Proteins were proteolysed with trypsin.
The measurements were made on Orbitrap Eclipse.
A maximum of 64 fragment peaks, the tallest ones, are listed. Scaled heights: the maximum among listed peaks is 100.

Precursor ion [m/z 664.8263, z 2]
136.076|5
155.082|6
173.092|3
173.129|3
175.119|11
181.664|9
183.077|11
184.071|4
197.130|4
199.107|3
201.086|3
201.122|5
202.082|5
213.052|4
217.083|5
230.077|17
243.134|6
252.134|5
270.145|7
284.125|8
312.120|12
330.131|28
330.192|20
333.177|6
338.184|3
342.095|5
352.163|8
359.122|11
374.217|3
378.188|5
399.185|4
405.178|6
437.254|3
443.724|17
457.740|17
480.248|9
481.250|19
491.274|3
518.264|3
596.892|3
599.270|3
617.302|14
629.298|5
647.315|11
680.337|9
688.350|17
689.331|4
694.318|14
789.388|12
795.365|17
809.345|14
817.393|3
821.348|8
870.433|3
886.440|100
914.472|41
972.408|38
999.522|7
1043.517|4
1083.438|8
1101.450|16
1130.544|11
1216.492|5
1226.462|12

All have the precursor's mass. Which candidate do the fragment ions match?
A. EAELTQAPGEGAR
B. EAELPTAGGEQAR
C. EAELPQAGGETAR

It is B, EAELPTAGGEQAR.

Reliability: 0.99
Peak annotations:
173.09 → a2+
175.12 → y1+
183.08 → b2-H2O+
201.09 → b2+
252.13 → PTA-H2O internal
270.15 → PTA internal
312.12 → b3-H2O+
330.13 → b3+
374.22 → y3+
443.72 → y9++
617.30 → y6+
789.39 → y8+
886.44 → y9+
999.52 → y10+